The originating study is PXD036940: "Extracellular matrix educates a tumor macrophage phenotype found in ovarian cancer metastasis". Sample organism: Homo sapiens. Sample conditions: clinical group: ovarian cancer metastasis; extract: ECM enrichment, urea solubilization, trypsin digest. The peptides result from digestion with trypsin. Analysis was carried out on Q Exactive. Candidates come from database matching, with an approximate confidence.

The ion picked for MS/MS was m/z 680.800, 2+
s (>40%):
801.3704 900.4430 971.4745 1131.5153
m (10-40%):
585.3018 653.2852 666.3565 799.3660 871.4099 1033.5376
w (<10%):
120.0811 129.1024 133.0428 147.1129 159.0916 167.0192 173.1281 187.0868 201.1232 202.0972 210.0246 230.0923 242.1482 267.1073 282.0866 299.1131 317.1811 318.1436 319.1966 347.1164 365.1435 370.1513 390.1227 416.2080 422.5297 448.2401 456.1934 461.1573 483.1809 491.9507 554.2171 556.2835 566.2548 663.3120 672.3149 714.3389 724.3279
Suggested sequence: [+43.0058]-WC[+57.0215]AVSEHEATK
Probability correct: 85%
Alternatives: something unlisted (15%)
PTMs: carbamylation on the N-terminus and carbamidomethylation on C2; Share of listed intensity explained: 71%; Protein match: Serotransferrin (TF, P02787); Protein positions: 27-37; Taxon: Homo sapiens; Measured neutral mass: 1359.585 Da; Stretches of unproven order: A9-T10
Peak labels: y9 at 971.4745, y7 at 801.3704, y10 at 1131.5153, y8 at 900.4430, y5 at 585.3018, b2 at 390.1227, y6 at 714.3389, y4 at 448.2401, y10 2+ at 566.2548, immonium W at 159.0916, int(SEHE) at 483.1809, b3 at 461.1573, y1 at 147.1129, y1-H2O at 129.1024, a1 at 202.0972, b1 at 230.0923, immonium C(cam) at 133.0428, y3 at 319.1966, int(EH) at 267.1073